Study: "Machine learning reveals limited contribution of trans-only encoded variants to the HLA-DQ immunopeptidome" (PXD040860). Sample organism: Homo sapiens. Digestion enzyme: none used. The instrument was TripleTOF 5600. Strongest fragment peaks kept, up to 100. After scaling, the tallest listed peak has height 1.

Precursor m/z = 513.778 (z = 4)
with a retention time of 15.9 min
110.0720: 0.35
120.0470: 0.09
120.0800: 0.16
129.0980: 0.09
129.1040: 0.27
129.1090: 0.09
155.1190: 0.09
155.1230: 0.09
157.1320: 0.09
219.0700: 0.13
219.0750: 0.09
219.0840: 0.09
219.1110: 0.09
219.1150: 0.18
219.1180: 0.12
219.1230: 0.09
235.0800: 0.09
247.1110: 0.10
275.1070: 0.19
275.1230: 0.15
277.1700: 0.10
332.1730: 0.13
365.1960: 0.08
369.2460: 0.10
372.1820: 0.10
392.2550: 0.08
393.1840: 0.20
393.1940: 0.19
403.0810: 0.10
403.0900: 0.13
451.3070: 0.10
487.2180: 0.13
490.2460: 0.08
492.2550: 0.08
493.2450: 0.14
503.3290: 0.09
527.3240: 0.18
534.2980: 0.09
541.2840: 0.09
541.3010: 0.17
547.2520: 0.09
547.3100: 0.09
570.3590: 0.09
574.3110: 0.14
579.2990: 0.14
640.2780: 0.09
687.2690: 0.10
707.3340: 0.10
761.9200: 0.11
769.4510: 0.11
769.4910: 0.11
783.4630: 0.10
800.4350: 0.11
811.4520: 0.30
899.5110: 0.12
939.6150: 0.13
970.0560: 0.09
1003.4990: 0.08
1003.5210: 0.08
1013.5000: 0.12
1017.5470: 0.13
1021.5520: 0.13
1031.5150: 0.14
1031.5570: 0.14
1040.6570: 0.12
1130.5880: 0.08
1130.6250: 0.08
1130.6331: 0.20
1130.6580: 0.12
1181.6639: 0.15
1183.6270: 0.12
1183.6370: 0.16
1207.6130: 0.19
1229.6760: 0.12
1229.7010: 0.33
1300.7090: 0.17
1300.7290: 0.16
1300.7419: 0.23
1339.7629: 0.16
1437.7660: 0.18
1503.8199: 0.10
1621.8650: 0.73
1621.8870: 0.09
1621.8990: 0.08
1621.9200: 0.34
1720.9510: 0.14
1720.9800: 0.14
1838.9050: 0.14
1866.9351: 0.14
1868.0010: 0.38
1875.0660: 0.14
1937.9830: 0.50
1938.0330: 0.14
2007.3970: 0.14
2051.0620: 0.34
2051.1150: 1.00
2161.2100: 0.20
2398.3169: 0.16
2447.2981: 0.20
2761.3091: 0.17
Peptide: LAM(ox)VPSHAVVARTVGGKEDV
Conf.: 0.90
Mods: oxidation on M3 | Theoretical neutral mass: 2051.0834 Da | Explained intensity: 21% | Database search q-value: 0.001 | Source protein: Serotransferrin (TF, Q29443) | Position in protein: 266-285 | Taxon: Bos taurus | Precursor neutral mass: 2051.083 Da | Order taken from the database: L1-A2, P5-S6, A11-G16, K17-V20
Peaks accounted for: 110.07 -> immonium H | 157.13 -> a2+ | 490.25 -> y4+ | 541.30 -> y16+++ | 574.31 -> y17+++ | 811.45 -> y16++ | 1003.52 -> b10-H2O+ | 1021.55 -> b10+ | 1031.56 -> y10+ | 1130.63 -> y11+ | 1229.68 -> y12+ | 1300.73 -> y13+ | 1437.77 -> y14+ | 1621.87 -> y16+ | 1720.95 -> y17+ | 1868.00 -> y18+